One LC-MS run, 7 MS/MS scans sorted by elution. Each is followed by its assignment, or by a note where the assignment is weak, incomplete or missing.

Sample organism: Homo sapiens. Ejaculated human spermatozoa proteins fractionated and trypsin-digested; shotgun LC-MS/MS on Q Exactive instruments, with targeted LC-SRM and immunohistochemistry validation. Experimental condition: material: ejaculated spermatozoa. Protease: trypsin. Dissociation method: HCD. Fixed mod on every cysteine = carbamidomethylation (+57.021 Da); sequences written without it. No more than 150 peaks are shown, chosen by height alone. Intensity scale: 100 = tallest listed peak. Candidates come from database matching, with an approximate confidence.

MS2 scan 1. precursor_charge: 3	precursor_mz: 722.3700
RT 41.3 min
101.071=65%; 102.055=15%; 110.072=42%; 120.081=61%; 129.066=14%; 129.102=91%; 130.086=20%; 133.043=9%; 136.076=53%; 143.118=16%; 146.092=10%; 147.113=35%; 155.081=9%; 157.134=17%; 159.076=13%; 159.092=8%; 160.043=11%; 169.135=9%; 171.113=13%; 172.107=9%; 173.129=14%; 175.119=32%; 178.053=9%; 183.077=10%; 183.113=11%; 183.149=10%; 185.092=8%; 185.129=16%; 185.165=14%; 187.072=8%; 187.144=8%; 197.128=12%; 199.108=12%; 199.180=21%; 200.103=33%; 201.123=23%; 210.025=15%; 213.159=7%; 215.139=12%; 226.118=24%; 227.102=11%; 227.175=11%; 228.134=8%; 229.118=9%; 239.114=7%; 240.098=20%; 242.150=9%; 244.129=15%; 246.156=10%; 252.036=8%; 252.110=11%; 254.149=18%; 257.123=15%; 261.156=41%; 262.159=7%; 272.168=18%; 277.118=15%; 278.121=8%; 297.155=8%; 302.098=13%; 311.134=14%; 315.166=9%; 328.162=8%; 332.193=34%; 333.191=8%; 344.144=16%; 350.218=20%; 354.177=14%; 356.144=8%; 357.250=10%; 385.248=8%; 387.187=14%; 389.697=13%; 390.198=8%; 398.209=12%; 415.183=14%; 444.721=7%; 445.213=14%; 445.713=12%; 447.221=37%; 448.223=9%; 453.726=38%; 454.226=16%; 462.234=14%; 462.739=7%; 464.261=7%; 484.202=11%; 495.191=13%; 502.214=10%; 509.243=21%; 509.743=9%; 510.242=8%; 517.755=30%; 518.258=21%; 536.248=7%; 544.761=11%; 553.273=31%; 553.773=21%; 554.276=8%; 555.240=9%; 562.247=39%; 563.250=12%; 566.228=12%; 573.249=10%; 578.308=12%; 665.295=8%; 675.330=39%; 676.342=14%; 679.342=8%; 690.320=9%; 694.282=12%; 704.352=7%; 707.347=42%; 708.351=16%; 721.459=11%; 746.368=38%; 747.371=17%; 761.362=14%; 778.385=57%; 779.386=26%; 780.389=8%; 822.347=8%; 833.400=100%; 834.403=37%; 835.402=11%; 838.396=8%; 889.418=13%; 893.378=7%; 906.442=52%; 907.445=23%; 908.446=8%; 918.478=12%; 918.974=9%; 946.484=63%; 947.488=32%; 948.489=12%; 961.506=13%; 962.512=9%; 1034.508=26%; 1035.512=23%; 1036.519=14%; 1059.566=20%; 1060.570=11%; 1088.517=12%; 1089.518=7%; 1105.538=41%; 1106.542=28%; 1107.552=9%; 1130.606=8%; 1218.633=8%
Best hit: LVHNNEAQQAIISALDDANK picked at isotope +1 - 0.90
Modified residues: none
Explained intensity: 72%
Backbone bonds with an ion: 18 of 19
Source protein: Outer dynein arm-docking complex subunit 4 (ODAD4, Q96NG3)
Matched peaks: y1 at 147.113; y2 at 261.156; y3 at 332.193; y4 at 447.221; y5 at 562.247; y6 at 675.330; y7 at 746.368; y8 at 833.400; y9 at 946.484; y10 at 1059.566; y11 at 1130.606; b2 at 213.159; b3 at 350.218; b4 at 464.261; b5 at 578.308; b6 at 707.347; b6++ at 354.177; b7 at 778.385; b7++ at 389.697; b8 at 906.442; b8++ at 453.726; b9 at 1034.508; b9++ at 517.755; b10 at 1105.538; b10++ at 553.273; b11 at 1218.633; y1-H2O at 129.102; y1-NH3 at 130.086; y2-NH3 at 244.129; y3-NH3 at 315.166; b6-NH3 at 690.320; b7-NH3 at 761.362; b8-NH3 at 889.418; b8-H2O++ at 444.721; b8-NH3++ at 445.213; b9-NH3++ at 509.243; b10-NH3 at 1088.517; b10-NH3++ at 544.761; a2 at 185.165; internal AI-CO at 157.134; internal SA at 159.076; internal AQ-CO at 172.107; internal IS-CO at 173.129; internal IS-H2O at 183.113; internal AI at 185.129; internal DA at 187.072; internal II-CO at 199.180; internal AQ at 200.103; internal IS at 201.123; internal II at 227.175; internal LD at 229.118; internal HN at 252.110; internal QQ at 257.123; internal DDA at 302.098; internal AQQ at 328.162; internal LDD at 344.144; internal AIIS at 385.248; internal SALD at 387.187; internal ALDD at 415.183; internal HNNE at 495.191; immonium Q at 101.071; immonium E at 102.055; immonium H at 110.072; y2 isotope at 262.159; b7++ isotope at 390.198; b8-NH3++ isotope at 445.713; y4 isotope at 448.223; b8++ isotope at 454.226; b9-NH3++ isotope at 509.743; b9-NH3++ 2nd isotope at 510.242; b9++ isotope at 518.258; b10++ isotope at 553.773; b10++ 2nd isotope at 554.276; y5 isotope at 563.250; b6 isotope at 708.351; y7 isotope at 747.371; b7 isotope at 779.386; b7 2nd isotope at 780.389; y8 isotope at 834.403; y8 2nd isotope at 835.402; b8 isotope at 907.445; b8 2nd isotope at 908.446; y9 isotope at 947.488; y9 2nd isotope at 948.489; b9 isotope at 1035.512; b9 2nd isotope at 1036.519; y10 isotope at 1060.570; b10-NH3 isotope at 1089.518; b10 isotope at 1106.542; b10 2nd isotope at 1107.552

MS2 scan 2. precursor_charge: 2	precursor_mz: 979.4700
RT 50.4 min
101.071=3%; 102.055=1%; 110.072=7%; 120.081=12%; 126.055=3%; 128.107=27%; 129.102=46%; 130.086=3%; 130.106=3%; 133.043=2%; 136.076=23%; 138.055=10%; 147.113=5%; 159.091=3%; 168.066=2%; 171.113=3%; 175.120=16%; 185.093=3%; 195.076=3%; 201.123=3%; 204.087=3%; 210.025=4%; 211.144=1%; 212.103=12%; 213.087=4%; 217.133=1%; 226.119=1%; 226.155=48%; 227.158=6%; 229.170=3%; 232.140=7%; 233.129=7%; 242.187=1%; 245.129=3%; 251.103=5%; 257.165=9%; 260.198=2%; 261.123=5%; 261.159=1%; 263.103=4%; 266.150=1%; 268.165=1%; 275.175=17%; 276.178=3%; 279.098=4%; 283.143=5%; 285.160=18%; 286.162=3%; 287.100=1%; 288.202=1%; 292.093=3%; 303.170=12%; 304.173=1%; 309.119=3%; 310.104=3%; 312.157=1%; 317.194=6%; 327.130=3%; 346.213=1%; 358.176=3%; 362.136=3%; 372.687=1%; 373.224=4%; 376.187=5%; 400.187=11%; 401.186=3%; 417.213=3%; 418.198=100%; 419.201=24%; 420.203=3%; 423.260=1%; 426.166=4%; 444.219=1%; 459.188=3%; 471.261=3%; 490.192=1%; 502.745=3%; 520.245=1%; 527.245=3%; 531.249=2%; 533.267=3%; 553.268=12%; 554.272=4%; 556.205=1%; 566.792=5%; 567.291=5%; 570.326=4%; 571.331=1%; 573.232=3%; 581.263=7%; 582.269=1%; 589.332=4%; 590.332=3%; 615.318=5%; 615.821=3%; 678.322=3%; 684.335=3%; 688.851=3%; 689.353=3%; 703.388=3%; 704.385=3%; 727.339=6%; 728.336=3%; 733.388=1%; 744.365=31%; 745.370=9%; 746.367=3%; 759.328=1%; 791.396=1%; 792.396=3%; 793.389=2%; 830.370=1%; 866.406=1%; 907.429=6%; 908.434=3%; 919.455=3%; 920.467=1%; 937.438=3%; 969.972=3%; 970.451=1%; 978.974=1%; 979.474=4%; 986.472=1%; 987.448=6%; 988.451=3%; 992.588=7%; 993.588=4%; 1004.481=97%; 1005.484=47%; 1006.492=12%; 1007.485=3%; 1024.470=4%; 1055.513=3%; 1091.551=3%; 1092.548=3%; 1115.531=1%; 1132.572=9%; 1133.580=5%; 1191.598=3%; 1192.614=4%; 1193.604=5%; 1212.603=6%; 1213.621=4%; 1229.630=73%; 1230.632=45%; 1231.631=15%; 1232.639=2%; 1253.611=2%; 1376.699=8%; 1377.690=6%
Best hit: (carb)-LFDYFPKPYPNSEAAR - 0.90
Modified residues: carbamylation on the N-terminus
Explained intensity: 57%
Backbone bonds with an ion: 9 of 15
Source protein: Cytochrome c1, heme protein, mitochondrial (CYC1, P08574)
Matched peaks: y1 at 175.120; y3 at 317.194; y5 at 533.267; y7 at 744.365; y8 at 907.429; y9 at 1004.481; y9++ at 502.745; y10 at 1132.572; y10++ at 566.792; y11 at 1229.630; y11++ at 615.318; y12 at 1376.699; y12++ at 688.851; y7-NH3 at 727.339; y9-H2O at 986.472; y9-NH3 at 987.448; y11-NH3 at 1212.603; b7-NH3 at 937.438; a1 at 129.102; parent++ at 979.474; internal PN at 212.103; internal FP-CO at 217.133; internal PK at 226.155; internal PY-CO at 233.129; internal FP at 245.129; internal DY-CO at 251.103; internal PY at 261.123; internal FD at 263.103; internal DY at 279.098; internal PYP at 358.176; internal FPK at 373.224; internal FDY at 426.166; internal FDYF at 573.232; immonium E at 102.055; immonium F at 120.081; immonium Y at 136.076; a1 isotope at 130.106; internal PK isotope at 227.158; y10++ isotope at 567.291; y11++ isotope at 615.821; y12++ isotope at 689.353; y7-NH3 isotope at 728.336; y7 isotope at 745.370; y7 2nd isotope at 746.367; y8 isotope at 908.434; y9-NH3 isotope at 988.451; y9 isotope at 1005.484; y9 2nd isotope at 1006.492; y10 isotope at 1133.580; y11 isotope at 1230.632; y11 2nd isotope at 1231.631; y11 3rd isotope at 1232.639

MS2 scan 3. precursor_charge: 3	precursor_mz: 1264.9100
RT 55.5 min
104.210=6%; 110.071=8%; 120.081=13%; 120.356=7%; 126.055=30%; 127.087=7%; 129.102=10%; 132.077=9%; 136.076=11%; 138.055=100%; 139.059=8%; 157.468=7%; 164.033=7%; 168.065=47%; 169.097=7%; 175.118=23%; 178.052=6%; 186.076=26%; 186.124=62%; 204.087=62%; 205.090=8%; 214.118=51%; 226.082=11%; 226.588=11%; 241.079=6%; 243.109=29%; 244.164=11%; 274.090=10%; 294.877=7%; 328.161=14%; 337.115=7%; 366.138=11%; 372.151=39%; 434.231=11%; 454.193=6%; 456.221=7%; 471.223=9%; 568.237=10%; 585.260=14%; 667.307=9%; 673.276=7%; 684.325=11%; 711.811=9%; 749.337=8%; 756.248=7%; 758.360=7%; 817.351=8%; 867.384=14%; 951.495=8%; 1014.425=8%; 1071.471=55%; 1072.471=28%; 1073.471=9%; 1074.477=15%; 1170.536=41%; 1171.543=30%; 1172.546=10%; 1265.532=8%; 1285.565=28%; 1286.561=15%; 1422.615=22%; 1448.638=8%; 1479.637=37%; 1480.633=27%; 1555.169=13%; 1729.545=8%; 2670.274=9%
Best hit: NVNQEVVDFEKLDDYASAFQGHDVGFCCLGTTR picked at isotope +1 - 0.75; NVNQEVVDFEKLDDYASAFQ(deam)GHDVGFCCLGTTR - 0.15
Deamidation and a 13C precursor both add about 1 Da.
Source protein: Protein HTATIP2 (HTATIP2, Q9BUP3)
Matched peaks for the leading candidate: y1 at 175.118; y4 at 434.231; y7 at 867.384; y9 at 1071.471; y10 at 1170.536; y11 at 1285.565; y12 at 1422.615; y12++ at 711.811; y13 at 1479.637; b2 at 214.118; b3 at 328.161; b4 at 456.221; b5 at 585.260; b6 at 684.325; b5-NH3 at 568.237; b6-NH3 at 667.307; a2 at 186.124; internal NQ at 243.109; internal NQE at 372.151; immonium H at 110.071; immonium F at 120.081; immonium Y at 136.076; y9 isotope at 1072.471; y9 2nd isotope at 1073.471; y10 isotope at 1171.543; y10 2nd isotope at 1172.546; y11 isotope at 1286.561; y13 isotope at 1480.633

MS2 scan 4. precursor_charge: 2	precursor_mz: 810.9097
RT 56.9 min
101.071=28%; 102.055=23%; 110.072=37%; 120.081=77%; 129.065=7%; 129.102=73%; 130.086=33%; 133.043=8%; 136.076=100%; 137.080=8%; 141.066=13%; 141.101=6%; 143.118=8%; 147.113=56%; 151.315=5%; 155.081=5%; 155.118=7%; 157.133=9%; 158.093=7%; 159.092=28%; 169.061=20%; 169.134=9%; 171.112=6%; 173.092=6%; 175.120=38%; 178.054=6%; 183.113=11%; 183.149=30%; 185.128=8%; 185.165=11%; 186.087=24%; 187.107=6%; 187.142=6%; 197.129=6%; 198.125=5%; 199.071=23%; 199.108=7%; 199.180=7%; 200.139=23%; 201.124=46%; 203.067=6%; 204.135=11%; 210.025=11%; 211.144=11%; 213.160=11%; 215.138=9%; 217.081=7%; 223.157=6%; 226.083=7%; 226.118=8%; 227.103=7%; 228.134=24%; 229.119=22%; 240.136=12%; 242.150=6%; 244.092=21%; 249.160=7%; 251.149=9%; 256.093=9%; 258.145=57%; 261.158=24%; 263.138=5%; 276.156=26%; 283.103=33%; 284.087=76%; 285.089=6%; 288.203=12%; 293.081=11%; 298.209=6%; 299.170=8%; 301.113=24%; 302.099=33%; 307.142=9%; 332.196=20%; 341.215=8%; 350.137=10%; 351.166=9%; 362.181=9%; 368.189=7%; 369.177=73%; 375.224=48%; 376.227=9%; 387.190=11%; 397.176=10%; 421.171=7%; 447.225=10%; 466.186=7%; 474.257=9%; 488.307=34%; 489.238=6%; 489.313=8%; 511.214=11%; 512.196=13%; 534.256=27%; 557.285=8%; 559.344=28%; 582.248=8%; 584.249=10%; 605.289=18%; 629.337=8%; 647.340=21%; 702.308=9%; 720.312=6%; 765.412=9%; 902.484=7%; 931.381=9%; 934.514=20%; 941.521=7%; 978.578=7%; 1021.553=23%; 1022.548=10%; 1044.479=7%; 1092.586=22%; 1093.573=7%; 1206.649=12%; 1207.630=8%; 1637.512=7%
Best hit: QGDIN(deam)ASDFLALVEK - 0.90; Q(deam)GDINASDFLALVEK - 0.05
These differ only in where the modification sits.
Modified residues: deamidation on N5
Explained intensity: 44%
Backbone bonds with an ion: 11 of 14
Source protein: EF-hand calcium-binding domain-containing protein 6 (EFCAB6, Q5THR3)
Matched peaks for the leading candidate: y1 at 147.113; y2 at 276.156; y3 at 375.224; y4 at 488.307; y5 at 559.344; y8 at 934.514; y9 at 1021.553; y10 at 1092.586; y11 at 1207.630; b2 at 186.087; b3 at 301.113; y1-H2O at 129.102; y1-NH3 at 130.086; y2-H2O at 258.145; b2-NH3 at 169.061; b3-H2O at 283.103; b3-NH3 at 284.087; b4-NH3 at 397.176; b5-H2O at 511.214; b5-NH3 at 512.196; b6-H2O at 582.248; b9-H2O at 931.381; a1 at 101.071; a2 at 158.093; internal LAL at 298.209; internal FLA at 332.196; internal IN(deam)AS at 387.190; internal ASDF at 421.171; internal DFLA at 447.225; immonium E at 102.055; immonium F at 120.081; b3-NH3 isotope at 285.089; y3 isotope at 376.227; y4 isotope at 489.313; y9 isotope at 1022.548

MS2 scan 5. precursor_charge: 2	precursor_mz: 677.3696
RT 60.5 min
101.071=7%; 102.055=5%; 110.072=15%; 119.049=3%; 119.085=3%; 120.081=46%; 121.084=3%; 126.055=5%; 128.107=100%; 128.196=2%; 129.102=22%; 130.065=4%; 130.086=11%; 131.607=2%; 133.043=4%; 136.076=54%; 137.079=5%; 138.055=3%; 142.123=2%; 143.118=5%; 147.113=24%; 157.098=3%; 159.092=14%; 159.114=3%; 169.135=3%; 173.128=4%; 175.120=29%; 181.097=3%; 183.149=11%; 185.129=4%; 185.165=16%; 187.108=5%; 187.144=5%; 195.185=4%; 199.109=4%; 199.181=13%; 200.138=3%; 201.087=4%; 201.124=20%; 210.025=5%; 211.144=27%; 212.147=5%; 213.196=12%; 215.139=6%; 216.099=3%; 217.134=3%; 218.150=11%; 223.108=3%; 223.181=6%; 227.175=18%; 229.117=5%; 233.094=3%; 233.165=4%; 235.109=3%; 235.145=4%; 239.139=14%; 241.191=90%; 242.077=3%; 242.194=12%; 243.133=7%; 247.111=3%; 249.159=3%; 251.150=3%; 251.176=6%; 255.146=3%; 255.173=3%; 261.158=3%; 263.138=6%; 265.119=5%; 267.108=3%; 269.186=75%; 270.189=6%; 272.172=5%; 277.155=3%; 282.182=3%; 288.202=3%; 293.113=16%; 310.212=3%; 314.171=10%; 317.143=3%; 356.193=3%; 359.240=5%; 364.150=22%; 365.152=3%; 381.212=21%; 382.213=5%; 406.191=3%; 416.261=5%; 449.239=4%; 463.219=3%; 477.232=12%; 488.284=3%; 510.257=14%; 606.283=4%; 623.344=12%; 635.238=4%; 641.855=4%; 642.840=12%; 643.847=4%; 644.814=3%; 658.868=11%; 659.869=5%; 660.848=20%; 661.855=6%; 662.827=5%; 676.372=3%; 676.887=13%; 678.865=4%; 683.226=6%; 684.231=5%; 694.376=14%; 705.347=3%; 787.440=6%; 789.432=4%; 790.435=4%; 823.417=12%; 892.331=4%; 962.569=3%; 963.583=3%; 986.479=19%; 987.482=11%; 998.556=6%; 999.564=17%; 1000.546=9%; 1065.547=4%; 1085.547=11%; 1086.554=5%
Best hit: (ac)-LLVYEALEYAK - 0.99
Modified residues: acetylation on the N-terminus
Explained intensity: 54%
Backbone bonds with an ion: 9 of 10
Source protein: Regulator of microtubule dynamics protein 1 (RMDN1, Q96DB5)
Matched peaks: y1 at 147.113; y2 at 218.150; y3 at 381.212; y4 at 510.257; y5 at 623.344; y6 at 694.376; y7 at 823.417; y8 at 986.479; y9 at 1085.547; b2 at 269.186; y1-H2O at 129.102; y1-NH3 at 130.086; y2-H2O at 200.138; y2-NH3 at 201.124; b2-H2O at 251.176; a1 at 128.107; a2 at 241.191; internal AL at 185.129; internal EA at 201.087; internal LE-CO at 215.139; internal YA at 235.109; internal VY-CO at 235.145; internal LE at 243.133; internal VY at 263.138; internal YE-CO at 265.119; internal YE at 293.113; internal EAL at 314.171; internal YEA at 364.150; internal VYEA at 463.219; internal YEAL at 477.232; immonium E at 102.055; immonium Y at 136.076; immonium Y isotope at 137.079; a2 isotope at 242.194; b2 isotope at 270.189; internal YEA isotope at 365.152; y3 isotope at 382.213; y8 isotope at 987.482; y9 isotope at 1086.554

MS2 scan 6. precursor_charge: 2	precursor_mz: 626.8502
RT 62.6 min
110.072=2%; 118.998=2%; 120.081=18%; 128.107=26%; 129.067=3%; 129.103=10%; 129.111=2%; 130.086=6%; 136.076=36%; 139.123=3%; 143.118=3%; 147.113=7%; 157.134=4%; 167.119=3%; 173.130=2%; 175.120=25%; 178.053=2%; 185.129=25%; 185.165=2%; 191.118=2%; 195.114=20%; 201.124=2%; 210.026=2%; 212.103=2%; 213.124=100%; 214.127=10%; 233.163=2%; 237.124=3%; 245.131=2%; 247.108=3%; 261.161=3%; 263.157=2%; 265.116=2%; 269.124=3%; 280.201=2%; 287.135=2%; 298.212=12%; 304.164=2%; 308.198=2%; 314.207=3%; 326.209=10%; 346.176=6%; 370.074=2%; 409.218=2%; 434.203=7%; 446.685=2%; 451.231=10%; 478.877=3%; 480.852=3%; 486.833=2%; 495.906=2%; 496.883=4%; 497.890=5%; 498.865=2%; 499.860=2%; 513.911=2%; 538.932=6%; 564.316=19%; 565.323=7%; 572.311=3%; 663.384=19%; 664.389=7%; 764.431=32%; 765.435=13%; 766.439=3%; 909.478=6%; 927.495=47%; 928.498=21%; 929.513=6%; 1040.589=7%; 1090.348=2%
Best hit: (ac)-LGIYTVLFER - 0.99
Modified residues: acetylation on the N-terminus
Explained intensity: 81%
Backbone bonds with an ion: 8 of 9
Source protein: Mitochondrial 2-oxoglutarate/malate carrier protein (SLC25A11, Q02978)
Matched peaks: y1 at 175.120; y2 at 304.164; y3 at 451.231; y4 at 564.316; y5 at 663.384; y6 at 764.431; y7 at 927.495; y8 at 1040.589; b2 at 213.124; b3 at 326.209; y2-NH3 at 287.135; y3-NH3 at 434.203; y7-H2O at 909.478; b2-H2O at 195.114; b3-H2O at 308.198; b5-H2O at 572.311; a1 at 128.107; a2 at 185.129; a3 at 298.212; internal TV-CO at 173.130; internal TV at 201.124; internal LF-CO at 233.163; internal LF at 261.161; internal TVL at 314.207; immonium F at 120.081; immonium Y at 136.076; a1 isotope at 129.111; b2 isotope at 214.127; y4 isotope at 565.323; y5 isotope at 664.389; y6 isotope at 765.435; y6 2nd isotope at 766.439; y7 isotope at 928.498

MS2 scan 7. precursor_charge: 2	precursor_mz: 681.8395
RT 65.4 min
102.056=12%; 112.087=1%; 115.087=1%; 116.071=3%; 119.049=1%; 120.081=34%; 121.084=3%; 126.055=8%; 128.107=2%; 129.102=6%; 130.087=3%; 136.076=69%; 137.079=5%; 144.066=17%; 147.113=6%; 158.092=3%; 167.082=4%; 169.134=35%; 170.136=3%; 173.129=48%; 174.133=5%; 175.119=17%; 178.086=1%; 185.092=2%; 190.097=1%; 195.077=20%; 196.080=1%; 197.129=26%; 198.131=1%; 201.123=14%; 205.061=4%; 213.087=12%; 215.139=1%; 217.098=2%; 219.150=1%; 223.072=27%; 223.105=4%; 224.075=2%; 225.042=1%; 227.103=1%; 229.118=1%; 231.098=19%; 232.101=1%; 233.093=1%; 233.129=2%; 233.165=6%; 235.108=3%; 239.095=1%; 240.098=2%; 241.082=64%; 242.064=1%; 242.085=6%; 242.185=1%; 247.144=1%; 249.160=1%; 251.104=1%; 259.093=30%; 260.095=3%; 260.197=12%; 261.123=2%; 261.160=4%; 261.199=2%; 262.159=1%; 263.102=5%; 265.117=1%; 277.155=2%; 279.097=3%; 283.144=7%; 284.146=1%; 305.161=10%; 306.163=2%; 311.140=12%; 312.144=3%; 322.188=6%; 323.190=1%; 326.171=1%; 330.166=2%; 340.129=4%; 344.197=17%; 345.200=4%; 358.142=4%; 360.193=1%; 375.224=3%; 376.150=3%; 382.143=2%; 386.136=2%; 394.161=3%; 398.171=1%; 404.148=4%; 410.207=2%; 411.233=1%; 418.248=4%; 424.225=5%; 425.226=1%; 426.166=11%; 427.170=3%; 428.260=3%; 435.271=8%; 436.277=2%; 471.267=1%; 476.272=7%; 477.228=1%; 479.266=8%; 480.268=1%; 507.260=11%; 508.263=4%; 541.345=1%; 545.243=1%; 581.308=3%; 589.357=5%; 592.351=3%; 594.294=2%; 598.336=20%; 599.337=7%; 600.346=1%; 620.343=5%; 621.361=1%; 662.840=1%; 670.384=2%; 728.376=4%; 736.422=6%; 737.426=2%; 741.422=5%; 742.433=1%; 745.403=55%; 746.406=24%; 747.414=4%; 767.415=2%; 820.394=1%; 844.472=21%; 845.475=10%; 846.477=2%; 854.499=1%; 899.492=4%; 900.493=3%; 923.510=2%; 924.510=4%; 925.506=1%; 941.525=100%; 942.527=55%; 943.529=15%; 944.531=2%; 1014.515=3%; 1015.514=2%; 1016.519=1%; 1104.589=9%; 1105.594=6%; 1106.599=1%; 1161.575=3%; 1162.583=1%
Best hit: (ac)-ESYPVFYLFR - 0.99
Modified residues: acetylation on the N-terminus
Explained intensity: 71%
Backbone bonds with an ion: 8 of 9
Source protein: Endoplasmic reticulum resident protein 29 (ERP29, P30040)
Matched peaks: y1 at 175.119; y2 at 322.188; y3 at 435.271; y4 at 598.336; y5 at 745.403; y6 at 844.472; y7 at 941.525; y7++ at 471.267; y8 at 1104.589; b2 at 259.093; y1-NH3 at 158.092; y2-NH3 at 305.161; y3-NH3 at 418.248; y4-NH3 at 581.308; y5-NH3 at 728.376; b2-H2O at 241.082; b3-H2O at 404.148; a1 at 144.066; a2 at 231.098; a3 at 394.161; internal PV-CO at 169.134; internal PV at 197.129; internal VF-CO at 219.150; internal SY-H2O at 233.093; internal YP-CO at 233.129; internal LF-CO at 233.165; internal VF at 247.144; internal YL-CO at 249.160; internal SY at 251.104; internal YP at 261.123; internal LF at 261.160; internal YL at 277.155; internal FY-CO at 283.144; internal FY at 311.140; internal PVF at 344.197; internal YPV at 360.193; internal VFY at 410.207; internal FYL at 424.225; internal YPVF at 507.260; internal PVFYL at 620.343; internal PVFYLF at 767.415; immonium E at 102.056; immonium R-NH3 at 112.087; immonium F at 120.081; immonium Y at 136.076; immonium F isotope at 121.084; immonium Y isotope at 137.079; internal PV-CO isotope at 170.136; internal PV isotope at 198.131; a2 isotope at 232.101; b2-H2O isotope at 242.085; b2 isotope at 260.095; internal FY-CO isotope at 284.146; y2-NH3 isotope at 306.163; internal FY isotope at 312.144; y2 isotope at 323.190; internal PVF isotope at 345.200; internal FYL isotope at 425.226; y3 isotope at 436.277; internal YPVF isotope at 508.263; y4 isotope at 599.337; y4 2nd isotope at 600.346; y5 isotope at 746.406; y5 2nd isotope at 747.414; y6 isotope at 845.475; y6 2nd isotope at 846.477; y7 isotope at 942.527; y7 2nd isotope at 943.529; y7 3rd isotope at 944.531; y8 isotope at 1105.594; y8 2nd isotope at 1106.599